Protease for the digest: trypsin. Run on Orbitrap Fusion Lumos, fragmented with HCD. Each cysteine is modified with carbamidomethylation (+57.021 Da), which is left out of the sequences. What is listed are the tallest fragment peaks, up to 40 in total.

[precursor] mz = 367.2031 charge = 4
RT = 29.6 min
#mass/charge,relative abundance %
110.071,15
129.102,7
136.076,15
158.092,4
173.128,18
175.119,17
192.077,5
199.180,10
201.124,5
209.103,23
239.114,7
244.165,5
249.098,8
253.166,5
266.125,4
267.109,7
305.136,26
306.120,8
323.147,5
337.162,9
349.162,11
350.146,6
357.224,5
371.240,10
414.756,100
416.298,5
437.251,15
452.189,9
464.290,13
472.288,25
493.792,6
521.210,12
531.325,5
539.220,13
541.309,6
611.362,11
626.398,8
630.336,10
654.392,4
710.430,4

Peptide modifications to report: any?
No, nothing to report.

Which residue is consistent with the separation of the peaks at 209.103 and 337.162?
The match is glutamine (Q): gap 128.059, residue mass 128.059.

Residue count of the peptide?
The peptide has 13 residues.

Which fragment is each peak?
175.119 → y1 +R
472.288 → y4 +PSI
371.240 → y6++ +LR
414.756 → y7++ +S
464.290 → y8++ +V
209.103 → b2 +AH
337.162 → b3 +Q
452.189 → b4 +D
539.220 → b5 +S
158.092 → y1-NH3
357.224 → y3-H2O
611.362 → y5-NH3
521.210 → b5-H2O
173.128 → internal-SL-CO
201.124 → internal-SL
266.125 → internal-HQ
110.071 → immonium H

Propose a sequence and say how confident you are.
1) AHQDSVSLRPSIR (99%)

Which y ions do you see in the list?
y1, y4, y6, y7 and y8.

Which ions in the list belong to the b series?
b2, b3, b4 and b5.

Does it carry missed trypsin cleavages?
Zero.